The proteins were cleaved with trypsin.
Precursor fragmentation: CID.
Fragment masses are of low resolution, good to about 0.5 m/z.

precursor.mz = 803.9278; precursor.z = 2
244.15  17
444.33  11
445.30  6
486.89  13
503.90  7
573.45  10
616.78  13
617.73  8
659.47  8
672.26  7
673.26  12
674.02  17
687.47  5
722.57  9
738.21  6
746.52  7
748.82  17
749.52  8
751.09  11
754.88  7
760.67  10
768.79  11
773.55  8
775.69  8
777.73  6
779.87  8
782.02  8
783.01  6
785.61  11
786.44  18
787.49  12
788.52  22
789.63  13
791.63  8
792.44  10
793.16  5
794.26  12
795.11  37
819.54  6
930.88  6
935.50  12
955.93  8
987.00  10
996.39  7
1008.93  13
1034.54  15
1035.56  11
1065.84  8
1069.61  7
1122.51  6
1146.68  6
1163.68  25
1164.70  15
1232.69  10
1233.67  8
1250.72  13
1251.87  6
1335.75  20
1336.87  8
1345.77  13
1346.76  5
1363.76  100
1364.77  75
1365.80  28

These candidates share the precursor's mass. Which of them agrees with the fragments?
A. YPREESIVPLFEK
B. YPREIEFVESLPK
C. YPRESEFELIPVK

B
Matching b and y ions: 3 for A, 15 for B and 3 for C.

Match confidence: 99%
Fragment matches: [(244.15, "y2"), (444.33, "y4"), (573.45, "y5"), (819.54, "y7"), (722.57, "y12^2"), (659.47, "b5"), (788.52, "b6"), (935.50, "b7"), (1034.54, "b8"), (1163.68, "b9"), (1250.72, "b10"), (1363.76, "b11"), (1146.68, "b9-17"), (1232.69, "b10-18"), (1345.77, "b11-18"), (1335.75, "a11"), (795.11, "prec-18^2"), (789.63, "b6 iso1"), (1035.56, "b8 iso1"), (1164.70, "b9 iso1"), (1251.87, "b10 iso1"), (1364.77, "b11 iso1")]